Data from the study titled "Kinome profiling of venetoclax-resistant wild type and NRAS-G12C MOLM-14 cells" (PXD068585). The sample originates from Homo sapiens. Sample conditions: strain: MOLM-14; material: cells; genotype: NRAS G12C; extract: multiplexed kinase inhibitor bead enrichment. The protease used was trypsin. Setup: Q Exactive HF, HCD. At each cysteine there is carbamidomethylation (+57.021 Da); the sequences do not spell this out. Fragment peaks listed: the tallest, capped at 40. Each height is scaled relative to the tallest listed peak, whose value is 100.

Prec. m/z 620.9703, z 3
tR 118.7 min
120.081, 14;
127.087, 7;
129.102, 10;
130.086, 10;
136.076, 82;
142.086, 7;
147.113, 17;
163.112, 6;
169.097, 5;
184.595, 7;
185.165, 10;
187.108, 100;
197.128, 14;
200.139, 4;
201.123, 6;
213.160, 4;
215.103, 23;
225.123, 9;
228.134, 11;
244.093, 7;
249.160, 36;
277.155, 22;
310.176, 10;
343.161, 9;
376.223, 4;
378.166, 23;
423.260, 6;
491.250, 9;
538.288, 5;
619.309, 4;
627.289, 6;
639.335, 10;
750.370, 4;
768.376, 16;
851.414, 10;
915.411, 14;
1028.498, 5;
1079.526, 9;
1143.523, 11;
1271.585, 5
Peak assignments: y1-H2O (129.10); y1-NH3 (130.09); imm. Y (136.08); y1 (147.11); int(IV-CO) (185.17); a2 (187.11); int(VQ-CO) (200.14); int(IV) (213.16); b2 (215.10); int(VQ) (228.13); int(QD) (244.09); int(YI-CO) (249.16); int(YI) (277.16); y2 (310.18); int(VQD) (343.16); int(VYI) (376.22); b3 (378.17); y3 (423.26); b4 (491.25); y4 (538.29); y10-H2O++ (627.29); y5 (639.34); y6-H2O (750.37); y6 (768.38); y7-CH4SO (851.41); y7 (915.41); y8 (1028.50); y9-CH4SO (1079.53); y9 (1143.52); y10 (1271.59)
Peptide candidates:
1. DVYIVQDLM[Oxidation]ETDLYK [very high]
Formula: C83H129N17O29S
Error: +1.5 ppm
Matched intensity: 86%
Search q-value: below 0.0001
Measured neutral mass: 1859.889 Da
Stretches of unproven order: D1-V2